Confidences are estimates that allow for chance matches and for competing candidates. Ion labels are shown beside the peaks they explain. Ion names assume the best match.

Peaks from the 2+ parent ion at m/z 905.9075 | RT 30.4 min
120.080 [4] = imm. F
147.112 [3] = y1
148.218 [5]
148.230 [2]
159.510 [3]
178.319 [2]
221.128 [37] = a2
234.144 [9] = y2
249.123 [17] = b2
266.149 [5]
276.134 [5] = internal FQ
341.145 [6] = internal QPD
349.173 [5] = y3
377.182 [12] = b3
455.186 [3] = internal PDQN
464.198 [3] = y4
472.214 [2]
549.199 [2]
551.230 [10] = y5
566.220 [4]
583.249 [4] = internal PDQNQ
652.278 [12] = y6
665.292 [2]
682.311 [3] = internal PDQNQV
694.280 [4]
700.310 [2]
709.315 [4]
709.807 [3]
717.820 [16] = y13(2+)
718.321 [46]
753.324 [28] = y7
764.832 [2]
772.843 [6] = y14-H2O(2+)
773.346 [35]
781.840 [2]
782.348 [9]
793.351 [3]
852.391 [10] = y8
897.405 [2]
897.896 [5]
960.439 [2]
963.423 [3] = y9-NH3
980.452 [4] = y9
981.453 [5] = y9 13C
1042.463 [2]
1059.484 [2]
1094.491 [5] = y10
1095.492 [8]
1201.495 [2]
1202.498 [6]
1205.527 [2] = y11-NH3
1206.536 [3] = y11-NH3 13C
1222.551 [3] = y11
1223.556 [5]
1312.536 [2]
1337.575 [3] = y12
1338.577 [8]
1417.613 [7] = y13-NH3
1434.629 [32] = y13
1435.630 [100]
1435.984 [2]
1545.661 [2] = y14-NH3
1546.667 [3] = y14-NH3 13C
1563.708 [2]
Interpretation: TFQPDQNQVTTSDDSK (99%)
Molecular formula: C74H115N21O32
Monoisotopic mass: 1809.8017 Da
Mass error: -0.7 ppm
Cleavages seen: 14 of 15
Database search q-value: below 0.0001
Cleavage: one end was not made by the enzyme

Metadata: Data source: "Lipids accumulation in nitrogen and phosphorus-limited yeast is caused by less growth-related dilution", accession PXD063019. Species in the dataset: Yarrowia lipolytica and Rhodotorula toruloides. The sample: strain: IFO0880; material: cells; method: label-free data-dependent acquisition, Orbitrap Fusion Lumos. The digesting enzyme was trypsin. The fragments were produced by HCD.